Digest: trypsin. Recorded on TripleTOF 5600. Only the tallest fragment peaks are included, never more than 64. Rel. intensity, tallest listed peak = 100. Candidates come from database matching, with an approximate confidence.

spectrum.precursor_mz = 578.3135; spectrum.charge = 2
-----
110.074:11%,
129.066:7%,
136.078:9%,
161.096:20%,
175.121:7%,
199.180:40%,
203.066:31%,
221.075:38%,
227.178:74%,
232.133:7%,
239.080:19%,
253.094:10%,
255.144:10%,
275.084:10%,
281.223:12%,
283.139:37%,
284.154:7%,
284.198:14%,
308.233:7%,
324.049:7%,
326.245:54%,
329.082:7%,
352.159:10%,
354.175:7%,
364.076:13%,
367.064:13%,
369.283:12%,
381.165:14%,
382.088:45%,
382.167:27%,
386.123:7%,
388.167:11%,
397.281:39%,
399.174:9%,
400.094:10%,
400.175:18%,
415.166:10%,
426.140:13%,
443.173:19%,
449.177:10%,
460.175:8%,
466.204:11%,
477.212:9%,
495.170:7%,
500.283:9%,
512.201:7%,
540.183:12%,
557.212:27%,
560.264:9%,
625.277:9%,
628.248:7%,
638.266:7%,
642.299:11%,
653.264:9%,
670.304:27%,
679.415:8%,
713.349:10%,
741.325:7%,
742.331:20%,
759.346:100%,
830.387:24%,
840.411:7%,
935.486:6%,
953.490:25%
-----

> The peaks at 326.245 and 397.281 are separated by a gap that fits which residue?
A gap of 71.036 fits alanine (A), residue mass 71.037.

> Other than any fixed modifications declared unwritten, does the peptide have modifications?
Yes. Mods: carbamidomethylation on C8.

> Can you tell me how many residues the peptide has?
Residues: 11.

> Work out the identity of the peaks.
y4	477.212
y7 +PGQ	759.346
y8 +A	830.387
b2 +LL	227.178
b3 +V	326.245
b4 +A	397.281
b7 +PGQ	679.415
b9 +C(cam)N	953.490
b3-H2O	308.233
b9-H2O	935.486
a2	199.180
PGQ internal	283.139
LVA internal	284.198
APGQ internal	354.175
C(cam)NL internal	388.167
PGQC(cam) internal	443.173
PGQC(cam)N internal	557.212

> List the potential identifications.
LLVAPGQC(cam)NLA
Estimated probability: 99%

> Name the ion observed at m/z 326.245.
The ion b3 gives the peak at m/z 326.245; it corresponds to the first 3 residues (LLV), charge 1+.

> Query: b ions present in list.
b2, b3, b4, b7 and b9.

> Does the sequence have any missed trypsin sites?
Zero missed sites.

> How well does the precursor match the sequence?
The calculated value is m/z 578.3132, and the resulting error is +0.6 ppm.